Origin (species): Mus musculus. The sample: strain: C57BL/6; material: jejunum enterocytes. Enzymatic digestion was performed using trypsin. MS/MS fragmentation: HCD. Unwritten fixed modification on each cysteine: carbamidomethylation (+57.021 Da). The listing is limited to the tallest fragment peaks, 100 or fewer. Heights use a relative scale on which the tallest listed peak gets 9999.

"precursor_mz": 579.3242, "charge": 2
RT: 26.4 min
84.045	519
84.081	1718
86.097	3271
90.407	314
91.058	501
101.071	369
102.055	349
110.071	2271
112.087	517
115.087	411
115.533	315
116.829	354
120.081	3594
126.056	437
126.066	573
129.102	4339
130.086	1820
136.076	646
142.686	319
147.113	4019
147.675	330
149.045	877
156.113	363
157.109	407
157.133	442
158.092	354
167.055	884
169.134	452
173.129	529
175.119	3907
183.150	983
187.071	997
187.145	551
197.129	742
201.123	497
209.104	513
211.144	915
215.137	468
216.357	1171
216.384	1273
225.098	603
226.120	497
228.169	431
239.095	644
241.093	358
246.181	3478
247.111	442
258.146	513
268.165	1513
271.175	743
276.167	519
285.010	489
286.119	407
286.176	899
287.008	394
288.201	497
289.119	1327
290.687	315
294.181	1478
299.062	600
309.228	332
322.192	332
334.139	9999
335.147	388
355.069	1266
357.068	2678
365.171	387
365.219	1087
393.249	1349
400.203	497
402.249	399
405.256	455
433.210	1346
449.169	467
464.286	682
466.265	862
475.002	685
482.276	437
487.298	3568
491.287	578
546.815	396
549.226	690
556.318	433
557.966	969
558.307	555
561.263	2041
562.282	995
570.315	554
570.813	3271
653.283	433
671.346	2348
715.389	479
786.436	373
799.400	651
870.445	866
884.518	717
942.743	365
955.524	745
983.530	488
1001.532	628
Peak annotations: y_1 +R 175.119; y_2 +I 288.201; y_5 +GAA 487.298; y_8 +ALD 786.436; y_10 +SQ 1001.532; b_5 556.318; b_6 +D 671.346; b_8 +GA 799.400; b_8²⁺ 400.203; b_9 +A 870.445; b_10 +I 983.530; y_1-H2O 157.109; y_1-NH3 158.092; y_2-NH3 271.175; a_10 955.524; precursor-H2O²⁺ 570.315; precursor-NH3²⁺ 570.813; imm(Q-NH3) 84.045; imm(L/I) 86.097; imm(Q) 101.071; imm(R-NH3) 112.087
ID: RSQALDGAAIR - 0.99
Mods: none; Monoisotopic mass: 1156.6313 Da; Precursor error: +2.2 ppm; Share of listed intensity explained: 24%; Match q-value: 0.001; From protein: Unconventional myosin-VIIb (Myo7b, Q99MZ6); Residues: 759-769; Organism: Mus musculus; Precursor neutral mass: 1156.634 Da